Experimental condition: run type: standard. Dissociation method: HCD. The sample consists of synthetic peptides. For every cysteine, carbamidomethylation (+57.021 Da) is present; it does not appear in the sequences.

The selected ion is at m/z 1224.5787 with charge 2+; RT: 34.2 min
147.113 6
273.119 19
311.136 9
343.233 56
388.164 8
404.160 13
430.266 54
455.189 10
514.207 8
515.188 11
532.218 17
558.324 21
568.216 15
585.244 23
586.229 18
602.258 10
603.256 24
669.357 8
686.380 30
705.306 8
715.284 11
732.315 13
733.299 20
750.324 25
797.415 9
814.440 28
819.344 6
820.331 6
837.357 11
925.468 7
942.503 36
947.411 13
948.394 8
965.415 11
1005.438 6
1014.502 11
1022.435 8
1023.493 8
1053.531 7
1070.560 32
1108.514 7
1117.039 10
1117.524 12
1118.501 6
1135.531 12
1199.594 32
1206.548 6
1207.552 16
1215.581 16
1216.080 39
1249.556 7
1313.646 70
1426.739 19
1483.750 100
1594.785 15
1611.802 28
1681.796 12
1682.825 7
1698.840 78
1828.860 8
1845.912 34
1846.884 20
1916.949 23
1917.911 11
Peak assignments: 147.113 -> y1; 343.233 -> y3; 430.266 -> y4; 558.324 -> y5; 686.380 -> y6; 814.440 -> y7; 942.503 -> y8; 1070.560 -> y9; 1199.594 -> y10; 1313.646 -> y11; 1426.739 -> y12; 1483.750 -> y13; 1611.802 -> y14; 1698.840 -> y15; 1845.912 -> y16; 1916.949 -> y17; 1117.039 -> y20 2+; 273.119 -> b3; 404.160 -> b4; 532.218 -> b5; 603.256 -> b6; 750.324 -> b7; 837.357 -> b8; 965.415 -> b9; 1022.435 -> b10; 1249.556 -> b12; 669.357 -> y6-NH3; 797.415 -> y7-NH3; 925.468 -> y8-NH3; 1053.531 -> y9-NH3; 1594.785 -> y14-NH3; 1014.502 -> y18-NH3 2+; 1108.514 -> y20-NH3 2+; 514.207 -> b5-H2O; 515.188 -> b5-NH3; 585.244 -> b6-H2O; 586.229 -> b6-NH3; 732.315 -> b7-H2O; 733.299 -> b7-NH3; 819.344 -> b8-H2O; 820.331 -> b8-NH3; 947.411 -> b9-H2O; 948.394 -> b9-NH3; 1118.501 -> b11-NH3; 1215.581 -> precursor-H2O 2+; 1216.080 -> precursor-NH3 2+; 388.164 -> int GMQA
Top candidate: TNGMQAFSQGLNEQQQQQSPVK [near certain]
Theoretical neutral mass: 2447.1499 Da
Share of listed intensity explained: 85%
Bonds covered: 19 of 21